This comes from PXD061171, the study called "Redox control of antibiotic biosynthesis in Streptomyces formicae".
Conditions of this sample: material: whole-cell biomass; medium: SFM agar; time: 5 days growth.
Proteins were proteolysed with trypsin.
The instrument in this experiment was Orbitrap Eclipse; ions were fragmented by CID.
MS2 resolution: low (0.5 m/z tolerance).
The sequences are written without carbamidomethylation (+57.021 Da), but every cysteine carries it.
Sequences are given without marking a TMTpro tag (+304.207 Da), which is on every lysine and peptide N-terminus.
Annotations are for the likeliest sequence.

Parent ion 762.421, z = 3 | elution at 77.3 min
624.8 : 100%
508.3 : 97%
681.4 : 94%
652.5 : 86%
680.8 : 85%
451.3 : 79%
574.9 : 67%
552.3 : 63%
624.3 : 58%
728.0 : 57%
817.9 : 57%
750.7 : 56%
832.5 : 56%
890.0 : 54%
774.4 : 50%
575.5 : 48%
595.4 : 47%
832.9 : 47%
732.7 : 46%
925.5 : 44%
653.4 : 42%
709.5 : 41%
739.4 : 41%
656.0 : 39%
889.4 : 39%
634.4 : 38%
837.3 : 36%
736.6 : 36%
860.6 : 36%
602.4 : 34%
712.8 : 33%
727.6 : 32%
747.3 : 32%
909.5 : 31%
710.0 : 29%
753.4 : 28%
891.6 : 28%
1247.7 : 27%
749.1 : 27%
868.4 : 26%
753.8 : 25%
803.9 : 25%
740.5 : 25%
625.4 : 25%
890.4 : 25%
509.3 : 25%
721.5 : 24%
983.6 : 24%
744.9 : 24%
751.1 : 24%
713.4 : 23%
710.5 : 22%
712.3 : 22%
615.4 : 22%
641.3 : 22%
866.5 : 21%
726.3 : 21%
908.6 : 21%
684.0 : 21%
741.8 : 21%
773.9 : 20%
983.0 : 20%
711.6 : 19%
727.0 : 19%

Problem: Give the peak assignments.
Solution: 451.3 = y1+ +K, 508.3 = y2+ +G, 595.4 = y3+ +S, 652.5 = y4+ +G, 739.4 = y5+ +S, 868.4 = y6+ +E, 925.5 = y7+ +G, 712.3 = y12++, 574.9 = b9++, 1247.7 = b10+ +V, 624.8 = b10++, 680.8 = b11++ +L, 709.5 = b12++ +G, 773.9 = b13++ +E, 817.9 = b14++ +S, 890.0 = b16++ +GS, 721.5 = y5-H2O+, 615.4 = b10-H2O++, 509.3 = y2+ isotope, 653.4 = y4+ isotope, 740.5 = y5+ isotope

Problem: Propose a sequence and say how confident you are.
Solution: SVDAGETLAVLGESGSGK (prob. 99%)